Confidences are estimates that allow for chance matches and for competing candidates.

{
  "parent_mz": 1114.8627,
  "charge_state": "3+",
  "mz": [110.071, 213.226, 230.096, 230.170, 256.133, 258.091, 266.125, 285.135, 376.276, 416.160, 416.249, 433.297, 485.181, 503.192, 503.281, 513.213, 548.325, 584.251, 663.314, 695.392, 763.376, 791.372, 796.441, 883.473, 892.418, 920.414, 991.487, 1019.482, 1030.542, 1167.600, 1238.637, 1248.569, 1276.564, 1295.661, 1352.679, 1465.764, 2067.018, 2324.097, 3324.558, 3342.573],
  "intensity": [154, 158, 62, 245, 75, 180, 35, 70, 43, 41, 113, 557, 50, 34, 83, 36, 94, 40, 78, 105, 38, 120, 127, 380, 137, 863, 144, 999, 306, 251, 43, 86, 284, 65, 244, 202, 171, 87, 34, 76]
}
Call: (+229.16)-WSC(+57.02)QEVPC(+57.02)PGTC(+57.02)SVLGGAHFSTFDGK(+229.16)
Chance of being right: 99%
PTMs: a TMT 6/10/11-plex tag on the N-terminus, carbamidomethylation on C3, carbamidomethylation on C8, carbamidomethylation on C12 and a TMT 6/10/11-plex tag on K26
Monoisotopic mass: 3341.5673 Da
Mass error: -0.3 ppm
Protein match: Mucin-5AC (MUC5AC, P98088)
Precursor neutral mass: 3341.566 Da
Residues whose order the peaks leave open: P7-C8, P9-V14
Assigned peaks: y1 = 376.276 | y2 = 433.297 | y3 = 548.325 | y4 = 695.392 | y5 = 796.441 | y6 = 883.473 | y7 = 1030.542 | y8 = 1167.600 | y9 = 1238.637 | y10 = 1295.661 | y11 = 1352.679 | y12 = 1465.764 | y18 = 2067.018 | y20 = 2324.097 | b1 = 416.249 | b2 = 503.281 | b3 = 663.314 | b4 = 791.372 | b5 = 920.414 | b6 = 1019.482 | b8 = 1276.564 | a4 = 763.376 | a5 = 892.418 | a6 = 991.487 | a8 = 1248.569 | parent = 3342.573 | PC(+57.02)-CO internal = 230.096 | PC(+57.02) internal = 258.091 | GAH internal = 266.125 | HF internal = 285.135 | C(+57.02)PGT internal = 416.160 | PGTC(+57.02)S internal = 503.192 | PC(+57.02)PGT internal = 513.213 | imm H = 110.071 | intact tag = 230.170

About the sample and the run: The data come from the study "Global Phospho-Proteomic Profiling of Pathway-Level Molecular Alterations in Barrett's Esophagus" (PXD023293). Sample source (organism): Homo sapiens. Sample details: material: esophageal biopsy; multiplexed: Barrett's esophagus, paired adjacent normal and non-Barrett's control biopsies. Enzyme used for proteolysis: trypsin. Acquisition was done on Q Exactive HF-X. The peak lists were processed by MaxQuant, which moves fragments of known charge to their 1+ m/z.